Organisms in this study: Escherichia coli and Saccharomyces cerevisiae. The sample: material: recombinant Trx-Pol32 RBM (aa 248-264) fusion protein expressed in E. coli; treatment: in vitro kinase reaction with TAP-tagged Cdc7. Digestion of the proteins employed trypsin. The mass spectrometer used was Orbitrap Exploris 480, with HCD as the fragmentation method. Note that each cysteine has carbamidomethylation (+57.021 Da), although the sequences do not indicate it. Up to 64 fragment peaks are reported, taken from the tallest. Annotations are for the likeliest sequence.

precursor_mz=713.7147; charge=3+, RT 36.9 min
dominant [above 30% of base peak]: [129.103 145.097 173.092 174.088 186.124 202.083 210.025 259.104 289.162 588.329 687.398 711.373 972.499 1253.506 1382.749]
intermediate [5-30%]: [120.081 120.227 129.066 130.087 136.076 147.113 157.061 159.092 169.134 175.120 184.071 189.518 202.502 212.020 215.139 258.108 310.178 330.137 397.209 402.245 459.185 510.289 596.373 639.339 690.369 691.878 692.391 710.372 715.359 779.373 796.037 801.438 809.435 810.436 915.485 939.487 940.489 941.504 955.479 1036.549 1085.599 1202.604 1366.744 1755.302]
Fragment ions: y5 at 588.329 | y13 at 1382.749 | y9 at 972.499 | b2 at 202.083 | y3 at 289.162 | internal GK at 186.124 | a2 at 174.088 | y6 at 687.398 | b3 at 259.104 | y4 at 402.245 | internal GA at 129.066 | y7 at 801.438 | y8 at 915.485 | y13++ at 691.878 | b5 at 459.185 | internal GAE at 258.108 | b4 at 330.137 | b11-H2O at 1036.549 | b2-H2O at 184.071 | y1 at 175.120 | W immonium at 159.092 | y9-NH3 at 955.479 | internal TI at 215.139 | y10 at 1085.599
Suggested sequence: NSGAELGKPVTIGNNVWIGGR, probability 99%
Mass error: -0.5 ppm; Intensity explained: 51%; Backbone bonds with an ion: 14 of 20; Source protein: Maltose O-acetyltransferase (maa, P77791); Measured neutral mass: 2138.122 Da